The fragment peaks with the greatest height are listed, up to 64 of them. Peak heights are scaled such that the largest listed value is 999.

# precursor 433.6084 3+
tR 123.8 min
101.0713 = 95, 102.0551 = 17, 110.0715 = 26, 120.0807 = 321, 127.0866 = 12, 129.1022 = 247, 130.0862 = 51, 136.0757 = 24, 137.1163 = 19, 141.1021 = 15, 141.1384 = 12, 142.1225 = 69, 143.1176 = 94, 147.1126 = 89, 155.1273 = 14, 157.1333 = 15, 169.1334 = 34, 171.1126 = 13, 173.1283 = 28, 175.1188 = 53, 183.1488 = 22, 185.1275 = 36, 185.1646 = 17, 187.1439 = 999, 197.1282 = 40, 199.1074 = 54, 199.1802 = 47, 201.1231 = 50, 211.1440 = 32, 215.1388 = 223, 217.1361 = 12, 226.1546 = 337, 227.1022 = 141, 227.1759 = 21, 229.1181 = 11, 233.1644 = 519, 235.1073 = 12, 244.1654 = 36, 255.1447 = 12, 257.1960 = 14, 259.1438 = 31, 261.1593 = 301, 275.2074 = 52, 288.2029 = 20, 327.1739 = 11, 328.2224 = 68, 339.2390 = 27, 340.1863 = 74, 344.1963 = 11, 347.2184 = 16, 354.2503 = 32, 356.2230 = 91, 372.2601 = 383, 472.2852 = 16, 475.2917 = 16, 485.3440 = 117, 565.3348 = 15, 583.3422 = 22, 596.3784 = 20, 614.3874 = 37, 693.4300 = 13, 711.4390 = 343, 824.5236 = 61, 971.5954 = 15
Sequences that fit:
1. TILFIPELPKK (99%)
Modified residues: none; Chemical formula: C64H107N13O15; Calculated mass: 1297.8010 Da; Mass error: +1.9 ppm; Protein: Glycine N-acyltransferase-like protein 2 (GLYATL2, Q8WU03); Neutral mass: 1297.803 Da
What each peak is: 187.1439 -> a2+, 233.1644 -> internal LF-CO, 372.2601 -> y3+, 711.4390 -> y6+, 226.1546 -> internal PK, 120.0807 -> imm F, 261.1593 -> internal LF, 129.1022 -> y1-H2O+, 215.1388 -> b2+, 227.1022 -> internal PE, 485.3440 -> y4+, 356.2230 -> y6++, 147.1126 -> y1+, 340.1863 -> internal IPE, 328.2224 -> b3+, 824.5236 -> y7+, 199.1074 -> internal PE-CO, 275.2074 -> y2+, 130.0862 -> y1-NH3+, 199.1802 -> internal IL-CO, 197.1282 -> b2-H2O+, 614.3874 -> y5+, 354.2503 -> y3-H2O+, 211.1440 -> internal IP, 339.2390 -> internal LPK, 183.1488 -> internal IP-CO, 227.1759 -> internal IL, 596.3784 -> y5-H2O+, 102.0551 -> imm E, 347.2184 -> y6-H2O++, 475.2917 -> b4+, 565.3348 -> internal PELPK, 971.5954 -> y8+, 257.1960 -> y2-H2O+, 693.4300 -> y6-H2O+

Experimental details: Species: Homo sapiens. Protein cleavage by trypsin. Tandem mass spectra were obtained by HCD.